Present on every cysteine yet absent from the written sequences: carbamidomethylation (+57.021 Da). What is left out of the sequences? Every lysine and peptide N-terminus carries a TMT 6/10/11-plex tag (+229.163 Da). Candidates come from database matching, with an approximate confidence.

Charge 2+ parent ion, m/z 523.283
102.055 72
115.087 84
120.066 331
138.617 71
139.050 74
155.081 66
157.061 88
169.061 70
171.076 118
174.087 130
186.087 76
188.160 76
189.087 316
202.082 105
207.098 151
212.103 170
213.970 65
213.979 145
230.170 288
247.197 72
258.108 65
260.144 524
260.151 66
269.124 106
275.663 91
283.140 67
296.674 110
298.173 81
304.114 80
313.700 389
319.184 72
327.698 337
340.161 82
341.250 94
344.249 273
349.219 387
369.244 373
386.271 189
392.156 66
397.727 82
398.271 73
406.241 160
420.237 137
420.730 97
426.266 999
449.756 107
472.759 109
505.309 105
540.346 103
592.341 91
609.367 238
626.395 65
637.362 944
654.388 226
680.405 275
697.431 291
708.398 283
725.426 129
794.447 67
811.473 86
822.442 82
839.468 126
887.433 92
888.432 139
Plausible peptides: {"RGPNANST": "99%"}
Mods: only the fixed ones
Formula: C39[13C]4H73N14[15N]O15
Matched intensity: 55%
Cleavages seen: 6 of 7
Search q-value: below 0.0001
Source protein: RH08962p (RpS30, Q7JYY0)
Species: Drosophila melanogaster
Neutral mass: 1044.551 Da
Labelled peaks:
120.066	y1
207.098	y2
386.271	b1
540.346	b3
654.388	b4
327.698	b4 2+
725.426	b5
839.468	b6
420.237	b6 2+
102.055	y1-H2O
189.087	y2-H2O
304.114	y3-NH3
426.266	b2-NH3
637.362	b4-NH3
319.184	b4-NH3 2+
708.398	b5-NH3
822.442	b6-NH3
626.395	a4
697.431	a5
811.473	a6
155.081	int. GP
174.087	int. NS-CO
186.087	int. NA
202.082	int. NS
212.103	int. PN
269.124	int. GPN
283.140	int. PNA
340.161	int. GPNA
230.170	cleaved tag

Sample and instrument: Source organism: Drosophila melanogaster. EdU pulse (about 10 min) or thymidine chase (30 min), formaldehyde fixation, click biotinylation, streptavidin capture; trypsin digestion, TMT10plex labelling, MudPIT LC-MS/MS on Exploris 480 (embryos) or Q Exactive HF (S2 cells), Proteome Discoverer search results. Sample conditions: material: whole embryos; time: 3-5 h after egg laying (post-MZT); extract: iPOND streptavidin pull-down of EdU-labelled nascent chromatin; multiplexed conditions: EdU pulse and thymidine chase replicates. enzyme=trypsin. Fragmentation = HCD.